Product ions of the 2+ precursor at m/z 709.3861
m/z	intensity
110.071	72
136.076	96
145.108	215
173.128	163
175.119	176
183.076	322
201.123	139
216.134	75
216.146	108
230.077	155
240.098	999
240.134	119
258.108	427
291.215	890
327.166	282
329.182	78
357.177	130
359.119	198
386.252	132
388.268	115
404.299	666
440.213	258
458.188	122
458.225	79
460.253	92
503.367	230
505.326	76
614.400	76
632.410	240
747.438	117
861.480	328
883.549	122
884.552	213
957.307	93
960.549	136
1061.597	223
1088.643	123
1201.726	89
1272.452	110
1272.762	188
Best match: [Acetyl]-ASGVTVNDEVIK[iTRAQ4plex] [99%]
PTMs: acetylation on the N-terminus and an iTRAQ 4-plex tag on K12
Chemical formula: C58[13C]3H104N15[15N]O22
Calculated mass: 1416.7582 Da
Error: -0.4 ppm
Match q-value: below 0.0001
Taxon: Mus musculus
Precursor neutral mass: 1416.758 Da
Order not fixed by the main ion series: A1-G3
Labelled peaks:
240.10: b3-H2O
291.22: y1
404.30: y2
258.11: b3
861.48: y6
183.08: b2-H2O
440.21: b5-H2O
632.41: y4
503.37: y3
1061.60: y8
145.11: cleaved tag
359.12: internal-NDE
173.13: internal-VT-CO
230.08: internal-ND
201.12: internal-VT
960.55: y7
357.18: b4
458.19: internal-VNDE
747.44: y5
458.23: b5
329.18: a4
614.40: y4-H2O

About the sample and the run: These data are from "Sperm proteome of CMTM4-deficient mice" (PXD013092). Source organism: Mus musculus. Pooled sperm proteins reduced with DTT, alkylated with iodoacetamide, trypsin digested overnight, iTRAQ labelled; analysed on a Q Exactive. Recorded for this sample: material: sperm; itraq mix: Cmtm4 knockout and wild type. The peptides result from digestion with trypsin. The data come from Q Exactive.